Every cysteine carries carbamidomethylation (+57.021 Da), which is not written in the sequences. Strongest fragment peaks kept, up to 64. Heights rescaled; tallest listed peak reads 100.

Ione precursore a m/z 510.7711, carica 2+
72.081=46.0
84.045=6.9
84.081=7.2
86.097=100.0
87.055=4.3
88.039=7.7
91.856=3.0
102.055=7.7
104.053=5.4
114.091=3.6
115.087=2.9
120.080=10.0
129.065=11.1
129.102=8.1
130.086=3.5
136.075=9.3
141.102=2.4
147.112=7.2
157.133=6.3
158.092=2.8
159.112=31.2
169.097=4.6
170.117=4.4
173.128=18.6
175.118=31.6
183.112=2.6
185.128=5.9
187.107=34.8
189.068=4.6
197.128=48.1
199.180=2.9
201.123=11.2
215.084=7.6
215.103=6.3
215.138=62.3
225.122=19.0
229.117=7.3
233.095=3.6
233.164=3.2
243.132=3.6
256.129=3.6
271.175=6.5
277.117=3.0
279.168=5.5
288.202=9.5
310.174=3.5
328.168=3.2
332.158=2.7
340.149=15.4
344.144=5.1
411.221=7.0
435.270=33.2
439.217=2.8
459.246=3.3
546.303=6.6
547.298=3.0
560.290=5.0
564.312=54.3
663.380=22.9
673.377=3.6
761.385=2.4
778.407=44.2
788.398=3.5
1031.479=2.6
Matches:
1. EIDVEFIR - 99%
Formula: C46H73N11O15 | Calculated mass: 1019.5288 Da | Error: -1.1 ppm | Share of listed intensity explained: 69% | Cleavages seen: 6 of 7 | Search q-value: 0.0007 | Neutral mass: 1019.528 Da | Stretches of unproven order: E1-I2
Fragment ions: 72.081 -> immonium V | 84.045 -> immonium E-H2O | 86.097 -> immonium L/I | 88.039 -> immonium D | 102.055 -> a1 | 120.080 -> immonium F | 158.092 -> y1-NH3 | 175.118 -> y1 | 187.107 -> DV-CO internal | 201.123 -> ID-CO internal | 215.103 -> DV internal | 215.138 -> a2 | 225.122 -> b2-H2O | 229.117 -> ID internal | 243.132 -> b2 | 271.175 -> y2-NH3 | 277.117 -> EF internal | 288.202 -> y2 | 340.149 -> b3-H2O | 344.144 -> DVE internal | 435.270 -> y3 | 439.217 -> b4-H2O | 546.303 -> y4-H2O | 564.312 -> y4 | 663.380 -> y5 | 761.385 -> y6-NH3 | 778.407 -> y6

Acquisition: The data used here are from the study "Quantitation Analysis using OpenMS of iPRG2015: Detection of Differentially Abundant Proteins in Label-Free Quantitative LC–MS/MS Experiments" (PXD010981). Species: Saccharomyces cerevisiae. Recorded for this sample: strain: S288c (ATCC 204508); material: tryptic digest of whole cells with spiked-in protein digests; spike-in mixture: sample 1. Protein cleavage by trypsin. Acquisition: HCD on Q Exactive.